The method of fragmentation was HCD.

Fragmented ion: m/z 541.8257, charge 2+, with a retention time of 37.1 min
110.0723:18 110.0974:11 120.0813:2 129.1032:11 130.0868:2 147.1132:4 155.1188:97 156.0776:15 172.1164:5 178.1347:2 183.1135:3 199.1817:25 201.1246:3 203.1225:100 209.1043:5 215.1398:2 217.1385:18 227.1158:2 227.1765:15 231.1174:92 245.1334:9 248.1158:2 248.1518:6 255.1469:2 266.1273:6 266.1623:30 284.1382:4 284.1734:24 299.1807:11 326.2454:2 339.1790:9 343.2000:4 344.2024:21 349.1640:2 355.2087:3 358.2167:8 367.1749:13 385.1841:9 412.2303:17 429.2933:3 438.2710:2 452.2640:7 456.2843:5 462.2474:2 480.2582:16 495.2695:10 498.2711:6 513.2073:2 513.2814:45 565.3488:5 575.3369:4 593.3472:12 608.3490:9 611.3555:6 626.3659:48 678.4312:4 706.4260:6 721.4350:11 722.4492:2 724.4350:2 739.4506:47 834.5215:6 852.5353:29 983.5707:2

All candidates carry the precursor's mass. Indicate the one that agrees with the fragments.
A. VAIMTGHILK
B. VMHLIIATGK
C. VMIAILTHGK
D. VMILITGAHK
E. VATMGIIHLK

Option D: VMILITGAHK. Matched b and y fragment ions: 3 for A, 4 for B, 6 for C, 11 for D and 3 for E.

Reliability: 99%
Fragment ions:
m/z 203.12: a2
m/z 231.12: b2
m/z 626.37: y6
m/z 739.45: y7
m/z 513.28: y5
m/z 266.16: y2-H2O
m/z 852.54: y8
m/z 199.18: internal-IL-CO
m/z 284.17: y2
m/z 344.20: b3
m/z 110.07: H immonium
m/z 217.14: internal-MI-CO
m/z 412.23: y4
m/z 227.18: internal-IL
m/z 367.17: internal-TGAH
m/z 721.44: y7-H2O
m/z 129.10: y1-H2O
m/z 495.27: y5-H2O
m/z 245.13: internal-MI
m/z 608.35: y6-H2O
m/z 358.22: internal-MIL
m/z 834.52: y8-H2O
m/z 266.13: internal-GAH
m/z 209.10: internal-AH
m/z 147.11: y1
m/z 343.20: internal-ITGA
m/z 355.21: y3
m/z 983.57: y9
m/z 130.09: y1-NH3
m/z 215.14: internal-IT